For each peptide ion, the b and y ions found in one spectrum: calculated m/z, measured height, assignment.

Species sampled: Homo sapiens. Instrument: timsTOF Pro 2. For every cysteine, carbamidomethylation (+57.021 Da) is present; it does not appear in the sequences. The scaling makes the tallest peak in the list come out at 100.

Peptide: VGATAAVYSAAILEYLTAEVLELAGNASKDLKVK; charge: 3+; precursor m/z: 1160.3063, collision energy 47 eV
{1575.868, 13} y30++
{1540.350, 30} y29++
{1504.831, 62} y28++
{1455.297, 13} y27++
{1373.766, 27} y26++
{1330.250, 36} y25++
{1294.731, 52} y24++
{1259.212, 52} y23++
{1146.128, 17} y21++
{733.388, 32} b8
{570.325, 30} b7
{471.256, 51} b6
{329.182, 100} b4

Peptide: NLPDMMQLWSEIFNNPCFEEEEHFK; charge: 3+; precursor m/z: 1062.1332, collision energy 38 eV
{1605.744, 19} b13
{1479.133, 100} y23++
{1458.676, 23} b12
{1430.606, 30} y22++
{1351.562, 31} y10
{1345.592, 17} b11
{1254.510, 8} y9
{1242.052, 27} y19++
{1178.023, 28} y18++
{1121.481, 40} y17++
{1094.479, 52} y8
{1028.441, 15} y16++
{943.438, 11} b8
{920.404, 20} y14++
{830.354, 31} b7
{818.368, 8} y6
{702.295, 27} b6
{676.285, 39} y10++
{571.254, 39} b5
{440.214, 42} b4
{228.134, 27} b2

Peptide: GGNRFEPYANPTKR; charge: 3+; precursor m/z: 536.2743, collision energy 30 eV
{1106.501, 6} b10
{992.458, 13} b9
{946.510, 12} y8
{921.421, 25} b8
{849.458, 17} y7
{758.358, 7} b7
{746.886, 7} y12++
{686.394, 59} y6
{661.305, 63} b6
{615.357, 34} y5
{602.281, 8} b11++
{553.754, 15} b10++
{532.263, 18} b5
{501.314, 100} y4
{496.733, 13} b9++
{473.759, 18} y8++
{461.214, 12} b8++
{425.233, 6} y7++
{404.262, 41} y3
{385.194, 27} b4
{379.683, 36} b7++
{343.701, 14} y6++
{331.156, 16} b6++
{308.182, 15} y5++
{303.214, 3} y2
{266.635, 20} b5++
{251.161, 34} y4++

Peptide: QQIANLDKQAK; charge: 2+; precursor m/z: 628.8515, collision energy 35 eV
{1000.579, 13} y9
{911.495, 14} b8
{887.495, 33} y8
{816.457, 88} y7
{702.414, 72} y6
{589.330, 74} y5
{555.289, 32} b5
{474.303, 67} y4
{346.208, 49} y3
{147.113, 100} y1

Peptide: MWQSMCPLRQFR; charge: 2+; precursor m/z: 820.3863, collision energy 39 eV
{1318.585, 12} b10
{1190.527, 45} b9
{976.515, 11} y7
{824.289, 11} b6
{664.258, 11} b5
{606.347, 22} y4
{533.218, 46} b4
{450.246, 68} y3
{446.186, 100} b3
{322.187, 11} y2
{318.127, 40} b2

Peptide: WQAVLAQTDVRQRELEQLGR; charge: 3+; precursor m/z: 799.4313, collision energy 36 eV
{1128.612, 5} y9
{1112.573, 9} b10
{1111.587, 12} b19++
{1083.077, 25} b18++
{1041.574, 21} y18++
{1013.505, 17} b9
{956.522, 5} y16++
{864.461, 29} y14++
{844.452, 16} y7
{841.442, 6} b14++
{800.432, 100} y13++
{797.430, 11} b7
{776.921, 6} b13++
{715.410, 17} y6
{692.394, 11} y11++
{669.372, 10} b6
{598.335, 5} b5
{564.810, 9} y9++
{485.251, 7} b4
{386.182, 5} b3
{315.145, 20} b2

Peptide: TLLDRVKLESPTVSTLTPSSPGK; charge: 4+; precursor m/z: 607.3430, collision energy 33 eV
{1140.626, 68} b22++
{1068.641, 40} b9
{974.515, 68} y10
{939.599, 42} b8
{826.515, 32} b7
{786.436, 35} y8
{770.441, 74} b14++
{698.420, 58} b6
{673.352, 35} y7
{599.351, 81} b5
{578.340, 98} b10++
{572.304, 84} y6
{534.824, 34} b9++
{475.251, 61} y5
{388.219, 16} y4
{328.223, 37} b3
{301.187, 100} y3
{300.179, 94} b5++
{286.656, 44} y6++

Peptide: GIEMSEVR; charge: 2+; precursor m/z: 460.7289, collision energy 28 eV
{750.345, 96} y6
{621.302, 100} y5
{490.262, 72} y4
{300.155, 14} b3
{274.187, 82} y2

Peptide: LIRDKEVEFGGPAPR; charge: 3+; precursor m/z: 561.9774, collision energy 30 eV
{1341.716, 29} b12
{1244.663, 12} b11
{1187.642, 45} b10
{1058.526, 11} y10
{983.552, 10} b8
{929.484, 35} y9
{830.416, 53} y8
{755.441, 25} b6
{701.373, 82} y7
{626.398, 30} b5
{565.814, 30} b9++
{554.305, 100} y6
{498.303, 62} b4
{497.283, 22} y5
{492.280, 26} b8++
{440.262, 75} y4
{427.758, 42} b7++
{383.277, 10} b3
{351.190, 39} y7++
{343.209, 38} y3
{272.172, 26} y2
{249.145, 92} y5++

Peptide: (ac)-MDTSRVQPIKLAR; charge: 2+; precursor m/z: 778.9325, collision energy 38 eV
{1382.746, 15} b12
{1198.625, 12} b10
{860.393, 59} b7
{697.472, 36} y6
{633.266, 14} b5
{487.335, 65} y4
{390.133, 52} b3
{246.156, 100} y2

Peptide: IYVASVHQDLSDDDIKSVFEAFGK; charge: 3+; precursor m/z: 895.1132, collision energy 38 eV
{1671.786, 34} b15
{1558.702, 68} b14
{1557.743, 18} y14
{1285.624, 15} y23++
{1240.657, 85} y11
{1240.603, 16} b22++
{1204.092, 65} y22++
{1154.558, 32} y21++
{1131.550, 74} b20++
{1126.589, 15} b10
{1125.630, 18} y10
{1119.040, 69} y20++
{1075.524, 59} y19++
{1025.990, 59} y18++
{1012.546, 35} y9
{993.494, 75} b18++
{957.460, 34} y17++
{943.960, 16} b17++
{893.431, 87} y16++
{884.451, 32} y8
{797.419, 15} y7
{779.855, 57} b14++
{779.375, 74} y14++
{770.420, 72} b7
{735.859, 18} y13++
{698.351, 16} y6
{678.346, 49} y12++
{633.361, 15} b6
{620.832, 68} y11++
{563.798, 68} b10++
{563.319, 35} y10++
{551.282, 69} y5
{534.292, 19} b5
{506.777, 66} y9++
{422.240, 16} y4
{376.223, 76} b3
{351.203, 31} y3
{277.155, 100} b2

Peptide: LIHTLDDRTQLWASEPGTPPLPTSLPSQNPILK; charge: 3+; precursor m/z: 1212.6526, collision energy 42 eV
{1601.926, 14} y15
{1414.769, 16} y26++
{1370.719, 61} b25++
{1306.711, 15} b11
{1286.194, 65} y24++
{1270.661, 100} b23++
{1171.611, 43} b21++
{1072.583, 70} y21++
{1066.542, 16} b19++
{1037.065, 59} y20++
{1018.016, 16} b18++
{929.028, 42} y18++
{825.934, 15} b14++
{808.420, 23} b7
{801.467, 31} y15++
{746.899, 41} b12++
{653.859, 49} b11++
{647.872, 35} y12++
{584.377, 30} y5
{465.282, 61} b4
{227.175, 65} b2

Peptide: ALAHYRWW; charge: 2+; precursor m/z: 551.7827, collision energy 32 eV
{918.437, 36} y6
{847.400, 25} y5
{712.389, 28} b6
{710.341, 100} y4
{556.288, 10} b5
{547.278, 56} y3